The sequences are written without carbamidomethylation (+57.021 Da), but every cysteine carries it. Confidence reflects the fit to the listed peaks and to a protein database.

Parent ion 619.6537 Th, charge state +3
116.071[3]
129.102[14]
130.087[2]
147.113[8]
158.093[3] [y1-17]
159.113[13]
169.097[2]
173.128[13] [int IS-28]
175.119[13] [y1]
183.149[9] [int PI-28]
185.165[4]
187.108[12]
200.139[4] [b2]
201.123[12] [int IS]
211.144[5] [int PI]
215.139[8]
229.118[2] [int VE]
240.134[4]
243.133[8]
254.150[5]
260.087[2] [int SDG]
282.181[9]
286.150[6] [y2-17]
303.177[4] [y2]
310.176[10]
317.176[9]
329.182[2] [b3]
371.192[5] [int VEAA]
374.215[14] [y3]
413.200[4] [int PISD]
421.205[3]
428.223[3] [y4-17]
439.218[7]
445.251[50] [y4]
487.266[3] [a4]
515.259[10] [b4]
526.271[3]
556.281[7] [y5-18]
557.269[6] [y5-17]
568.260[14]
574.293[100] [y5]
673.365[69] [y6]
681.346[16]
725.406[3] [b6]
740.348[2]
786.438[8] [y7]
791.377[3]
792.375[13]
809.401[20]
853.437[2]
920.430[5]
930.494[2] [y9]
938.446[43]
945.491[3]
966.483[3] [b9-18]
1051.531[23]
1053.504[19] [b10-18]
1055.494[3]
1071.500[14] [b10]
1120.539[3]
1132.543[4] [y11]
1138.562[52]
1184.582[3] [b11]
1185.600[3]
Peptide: AKEWPISDGSLVEAAQR
Conf.: firm, 99%
Also possible: nothing close
Modifications: none; Elemental formula: C81H129N23O27; Calculated monoisotopic mass: 1855.9428 Da; Mass error: -1.9 ppm; Explained intensity: 55%; Measured neutral mass: 1855.939 Da; Residues whose order the peaks leave open: A1-K2, P5-I6, S7-D8, G9-S10
Probable co-eluting peptide: VSLEQLEEYK [z=2] - y1 147.113, b2 187.108, y2 310.176, y3 439.218, y4 568.260, y5 681.346, y6 809.401, y7 938.446, y8 1051.531, y9 1138.562

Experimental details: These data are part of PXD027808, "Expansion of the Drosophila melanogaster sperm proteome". Sample from Drosophila melanogaster. Experimental condition: strain: w1118; material: sperm from seminal vesicles; time: 7 days old; medium: cornmeal medium. Protein digestion was performed with trypsin. The peptides were measured on Q Exactive.